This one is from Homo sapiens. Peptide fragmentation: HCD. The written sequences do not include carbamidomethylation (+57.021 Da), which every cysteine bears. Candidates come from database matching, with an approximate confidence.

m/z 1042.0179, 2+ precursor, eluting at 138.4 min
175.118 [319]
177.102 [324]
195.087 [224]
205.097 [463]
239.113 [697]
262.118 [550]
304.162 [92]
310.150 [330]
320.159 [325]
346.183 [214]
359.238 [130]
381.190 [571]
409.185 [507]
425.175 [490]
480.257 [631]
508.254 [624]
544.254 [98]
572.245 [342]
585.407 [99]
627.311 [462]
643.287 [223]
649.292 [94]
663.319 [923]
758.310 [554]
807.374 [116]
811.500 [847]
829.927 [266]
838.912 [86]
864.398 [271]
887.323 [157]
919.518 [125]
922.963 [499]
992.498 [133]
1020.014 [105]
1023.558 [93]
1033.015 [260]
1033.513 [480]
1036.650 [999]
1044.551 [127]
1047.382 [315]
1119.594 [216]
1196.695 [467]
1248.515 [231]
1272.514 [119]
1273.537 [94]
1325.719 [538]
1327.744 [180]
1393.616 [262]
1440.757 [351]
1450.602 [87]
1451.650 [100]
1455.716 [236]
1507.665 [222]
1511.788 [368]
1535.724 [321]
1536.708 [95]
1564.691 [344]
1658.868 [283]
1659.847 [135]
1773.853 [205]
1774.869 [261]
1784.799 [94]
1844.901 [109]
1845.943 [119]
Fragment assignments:
m/z 175.118: y1
m/z 239.113: b2
m/z 310.150: b3
m/z 359.238: y3
m/z 425.175: b4
m/z 544.254: a5
m/z 572.245: b5
m/z 585.407: y5
m/z 643.287: b6
m/z 758.310: b7
m/z 811.500: y7
m/z 829.927: y14²⁺
m/z 922.963: y16²⁺
m/z 1033.015: parent-H2O²⁺
m/z 1033.513: parent-NH3²⁺
m/z 1036.650: y9
m/z 1047.382: b9
m/z 1196.695: y10
m/z 1272.514: b11
m/z 1325.719: y11
m/z 1440.757: y12
m/z 1511.788: y13
m/z 1658.868: y14
m/z 1844.901: y16
Leading candidate: THADFADECPKPELLAIR
Match probability: 99%
Modifications: only the fixed ones
Theoretical neutral mass: 2082.0204 Da
Precursor mass error: +0.4 ppm
Share of listed intensity explained: 47%
Bonds covered: 12 of 17
Protein: Ran-specific GTPase-activating protein (RANBP1, P43487)
Protein positions: 124-141
Species: Homo sapiens
Measured neutral mass: 2082.021 Da